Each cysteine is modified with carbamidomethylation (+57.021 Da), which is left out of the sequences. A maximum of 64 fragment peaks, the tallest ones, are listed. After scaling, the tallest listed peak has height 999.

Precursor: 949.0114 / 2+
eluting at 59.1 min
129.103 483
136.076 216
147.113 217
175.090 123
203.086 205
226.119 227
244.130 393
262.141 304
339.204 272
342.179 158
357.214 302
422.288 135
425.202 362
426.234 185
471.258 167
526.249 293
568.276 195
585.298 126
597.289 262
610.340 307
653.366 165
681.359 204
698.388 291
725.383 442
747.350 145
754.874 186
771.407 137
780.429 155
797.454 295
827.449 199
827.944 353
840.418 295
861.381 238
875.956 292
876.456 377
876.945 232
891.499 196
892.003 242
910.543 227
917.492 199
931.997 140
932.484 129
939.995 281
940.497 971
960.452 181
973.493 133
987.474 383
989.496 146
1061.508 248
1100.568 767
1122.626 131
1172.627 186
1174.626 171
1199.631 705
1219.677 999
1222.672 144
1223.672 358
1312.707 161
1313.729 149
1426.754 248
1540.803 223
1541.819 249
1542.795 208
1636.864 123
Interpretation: DKLNNLVLFDKATYDK
ID confidence: 99%
Mass error: +4.7 ppm
Share of listed intensity explained: 67%
Bond coverage: 15 of 15
Protein: Small ribosomal subunit protein eS25 (RPS25, P62851)
Residues: 42-57
Taxon: Homo sapiens
Neutral mass: 1896.008 Da
Stretches of unproven order: none
Fragment matches:
- 147.11: y1
- 262.14: y2
- 425.20: y3
- 526.25: y4
- 597.29: y5
- 725.38: y6
- 840.42: y7
- 987.47: y8
- 1100.57: y9
- 1199.63: y10
- 1312.71: y11
- 1426.75: y12
- 1540.80: y13
- 827.45: y14++
- 891.50: y15++
- 244.13: b2
- 357.21: b3
- 471.26: b4
- 585.30: b5
- 698.39: b6
- 797.45: b7
- 910.54: b8
- 1172.63: b10
- 875.96: b15++
- 129.10: y1-H2O
- 1636.86: y14-NH3
- 226.12: b2-H2O
- 339.20: b3-H2O
- 568.28: b5-NH3
- 681.36: b6-NH3
- 780.43: b7-NH3
- 940.00: precursor-H2O++
- 940.50: precursor-NH3++
- 342.18: int. LNN
- 136.08: imm Y
- 827.94: y14++ 13C
- 876.46: b15++ 13C
- 892.00: y15++ 13C

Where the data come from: Derived from Homo sapiens. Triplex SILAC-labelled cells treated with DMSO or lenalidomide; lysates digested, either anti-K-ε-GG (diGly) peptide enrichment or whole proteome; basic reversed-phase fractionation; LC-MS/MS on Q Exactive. Sample details: extract: whole proteome; method: triplex SILAC (light/medium/heavy), basic reversed-phase fractionation, Q Exactive; silac mix: light DMSO, medium lenalidomide 1 uM, heavy lenalidomide 10 uM; fraction: 12. Enzyme used for proteolysis: trypsin. The spectra were recorded with HCD fragmentation.